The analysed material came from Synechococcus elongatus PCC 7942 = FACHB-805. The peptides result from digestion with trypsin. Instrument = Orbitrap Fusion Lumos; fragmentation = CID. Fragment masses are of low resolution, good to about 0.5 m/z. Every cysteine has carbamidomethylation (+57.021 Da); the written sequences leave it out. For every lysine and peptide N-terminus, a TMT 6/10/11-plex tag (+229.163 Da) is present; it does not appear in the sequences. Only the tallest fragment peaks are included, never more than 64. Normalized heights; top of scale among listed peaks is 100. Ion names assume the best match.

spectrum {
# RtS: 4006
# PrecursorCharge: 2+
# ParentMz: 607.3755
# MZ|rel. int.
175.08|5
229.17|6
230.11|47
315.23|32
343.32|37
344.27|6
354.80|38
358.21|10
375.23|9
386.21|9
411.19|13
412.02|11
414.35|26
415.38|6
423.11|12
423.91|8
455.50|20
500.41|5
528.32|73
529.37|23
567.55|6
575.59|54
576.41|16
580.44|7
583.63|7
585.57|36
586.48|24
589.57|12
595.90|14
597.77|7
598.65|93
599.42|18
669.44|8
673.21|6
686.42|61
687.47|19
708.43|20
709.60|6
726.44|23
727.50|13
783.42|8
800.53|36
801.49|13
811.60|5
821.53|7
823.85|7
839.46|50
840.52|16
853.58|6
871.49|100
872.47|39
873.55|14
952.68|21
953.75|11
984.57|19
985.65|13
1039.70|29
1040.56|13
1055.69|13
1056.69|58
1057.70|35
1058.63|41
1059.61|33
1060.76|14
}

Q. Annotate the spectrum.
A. 871.49 (y8); 598.65 (prec-H2O++); 528.32 (b3); 686.42 (y6); 839.46 (b6); 872.47 (y8 M+1); 343.32 (b1); 800.53 (y7); 315.23 (a1); 1039.70 (b8); 414.35 (b2); 529.37 (b3 M+1); 726.44 (b5); 952.68 (b7); 708.43 (b5-H2O); 687.47 (y6 M+1); 840.52 (b6 M+1); 727.50 (b5 M+1); 1040.56 (b8 M+1); 801.49 (y7 M+1); 953.75 (b7 M+1); 358.21 (y3-NH3); 375.23 (y3); 386.21 (a2); 669.44 (y6-NH3); 783.42 (y7-NH3); 821.53 (b6-H2O); 415.38 (b2 M+1); 853.58 (y8-H2O); 709.60 (b5-H2O M+1); 500.41 (a3); 811.60 (a6); 175.08 (y1)

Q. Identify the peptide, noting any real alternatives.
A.
  IANPTLLSR	0.99

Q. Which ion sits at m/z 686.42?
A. The ion observed at m/z 686.42 is y6. It represents the last 6 residues (PTLLSR), charge 1+.

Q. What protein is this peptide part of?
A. Probable phosphoketolase (Synpcc7942_2080, Q31LF9), residues 215 to 223.